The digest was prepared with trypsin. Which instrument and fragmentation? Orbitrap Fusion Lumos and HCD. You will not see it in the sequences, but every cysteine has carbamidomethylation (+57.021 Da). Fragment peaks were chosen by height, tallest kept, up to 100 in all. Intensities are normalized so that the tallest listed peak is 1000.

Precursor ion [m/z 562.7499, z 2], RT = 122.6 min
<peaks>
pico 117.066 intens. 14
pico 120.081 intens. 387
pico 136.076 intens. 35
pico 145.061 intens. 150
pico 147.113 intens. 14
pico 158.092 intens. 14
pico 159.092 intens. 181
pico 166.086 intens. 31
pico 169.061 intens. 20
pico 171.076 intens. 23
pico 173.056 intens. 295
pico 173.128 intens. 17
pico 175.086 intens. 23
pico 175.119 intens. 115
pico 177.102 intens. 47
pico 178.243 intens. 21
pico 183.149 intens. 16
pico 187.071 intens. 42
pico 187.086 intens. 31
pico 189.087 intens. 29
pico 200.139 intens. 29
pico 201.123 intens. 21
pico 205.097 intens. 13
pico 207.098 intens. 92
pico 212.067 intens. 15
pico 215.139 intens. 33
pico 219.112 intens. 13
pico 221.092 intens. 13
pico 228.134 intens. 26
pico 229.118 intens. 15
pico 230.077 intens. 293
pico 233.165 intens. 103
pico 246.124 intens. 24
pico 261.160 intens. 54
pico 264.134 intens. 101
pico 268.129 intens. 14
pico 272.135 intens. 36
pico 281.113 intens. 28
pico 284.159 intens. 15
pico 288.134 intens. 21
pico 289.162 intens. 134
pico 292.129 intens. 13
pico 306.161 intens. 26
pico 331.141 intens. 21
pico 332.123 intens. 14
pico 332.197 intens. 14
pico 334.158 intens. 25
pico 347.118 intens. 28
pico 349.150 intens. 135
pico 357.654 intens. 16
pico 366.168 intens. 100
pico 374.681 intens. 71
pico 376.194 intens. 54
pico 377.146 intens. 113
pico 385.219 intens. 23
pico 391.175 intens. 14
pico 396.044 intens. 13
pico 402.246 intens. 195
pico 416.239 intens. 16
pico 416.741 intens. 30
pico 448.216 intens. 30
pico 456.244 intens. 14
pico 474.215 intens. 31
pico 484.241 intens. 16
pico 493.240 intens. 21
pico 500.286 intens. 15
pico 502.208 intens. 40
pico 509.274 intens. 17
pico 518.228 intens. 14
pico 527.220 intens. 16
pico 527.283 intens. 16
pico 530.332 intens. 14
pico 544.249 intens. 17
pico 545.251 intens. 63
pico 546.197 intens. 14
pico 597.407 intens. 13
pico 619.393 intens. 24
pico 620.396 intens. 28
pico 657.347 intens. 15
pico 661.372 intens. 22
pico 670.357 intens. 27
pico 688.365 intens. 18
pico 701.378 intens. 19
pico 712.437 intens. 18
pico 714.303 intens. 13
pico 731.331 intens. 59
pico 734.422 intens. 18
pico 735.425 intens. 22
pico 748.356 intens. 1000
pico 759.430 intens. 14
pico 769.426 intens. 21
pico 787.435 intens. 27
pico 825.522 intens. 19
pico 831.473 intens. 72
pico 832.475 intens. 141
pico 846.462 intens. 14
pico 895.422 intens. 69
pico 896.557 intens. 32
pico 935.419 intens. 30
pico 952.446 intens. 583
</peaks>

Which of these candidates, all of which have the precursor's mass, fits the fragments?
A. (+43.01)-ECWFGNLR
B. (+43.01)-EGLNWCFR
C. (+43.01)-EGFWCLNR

C

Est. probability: 0.90
Peak assignments: 120.081 imm F, 145.061 a(1), 158.092 y(1)-NH3, 159.092 imm W, 173.056 b(1), 175.119 y(1), 177.102 GF-CO internal, 200.139 LN-CO internal, 205.097 GF internal, 212.067 b(2)-H2O, 228.134 LN internal, 230.077 b(2), 272.135 y(2)-NH3, 289.162 y(2), 306.161 FW-CO internal, 334.158 FW internal, 347.118 WC internal, 349.150 a(3), 366.168 y(5)-NH3(2+), 374.681 y(5)(2+), 377.146 b(3), 385.219 y(3)-NH3, 391.175 GFW internal, 402.246 y(3), 448.216 y(6)(2+), 545.251 y(4)-NH3, 731.331 y(5)-NH3, 748.356 y(5), 895.422 y(6), 935.419 y(7)-NH3, 952.446 y(7)